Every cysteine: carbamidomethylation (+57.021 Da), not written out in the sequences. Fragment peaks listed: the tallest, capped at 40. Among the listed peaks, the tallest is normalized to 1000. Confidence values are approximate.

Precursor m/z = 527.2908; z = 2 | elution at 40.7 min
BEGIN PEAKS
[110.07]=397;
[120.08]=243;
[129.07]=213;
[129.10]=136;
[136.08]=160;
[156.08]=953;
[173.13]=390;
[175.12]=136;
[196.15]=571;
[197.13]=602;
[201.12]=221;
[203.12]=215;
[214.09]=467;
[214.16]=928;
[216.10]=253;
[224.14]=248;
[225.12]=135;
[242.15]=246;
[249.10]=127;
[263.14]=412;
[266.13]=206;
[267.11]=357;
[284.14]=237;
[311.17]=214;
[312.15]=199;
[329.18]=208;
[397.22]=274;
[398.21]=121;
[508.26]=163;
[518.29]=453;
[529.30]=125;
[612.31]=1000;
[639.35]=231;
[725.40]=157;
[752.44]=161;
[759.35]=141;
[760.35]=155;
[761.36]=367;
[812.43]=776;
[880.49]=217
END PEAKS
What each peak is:
ion	m/z
y1+ +H	156.08
y2+ +Q	284.14
y3+ +L	397.22
y4++ +Q	263.14
y5+ +S	612.31
y6+ +L	725.40
y7+ +S	812.43
b2+ +QI	242.15
b3+ +S	329.18
b5+ +LS	529.30
y2-H2O+	266.13
y2-NH3+	267.11
y4-NH3+	508.26
y7-NH3++	398.21
b2-H2O+	224.14
b2-NH3+	225.12
b3-H2O+	311.17
b3-NH3+	312.15
b6-H2O+	639.35
b7-H2O+	752.44
b8-H2O+	880.49
a2+	214.16
parent-H2O++	518.29
int(IS-CO)	173.13
int(IS)	201.12
int(SQ)	216.10
imm(H)	110.07
First choice: QISLSQLQH - 99%
Modifications: none
Elemental formula: C45H76N14O15
Monoisotopic mass: 1052.5615 Da
Mass error: +5.3 ppm
Share of listed intensity explained: 72%
Protein: Disintegrin and metalloproteinase domain-containing protein 21 (ADAM21, Q9UKJ8)
Location: 284-292
Observed mass: 1052.567 Da
Order not shown by the fragments: Q1-I2

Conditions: Material from Homo sapiens was analysed. Fragmentation technique: HCD.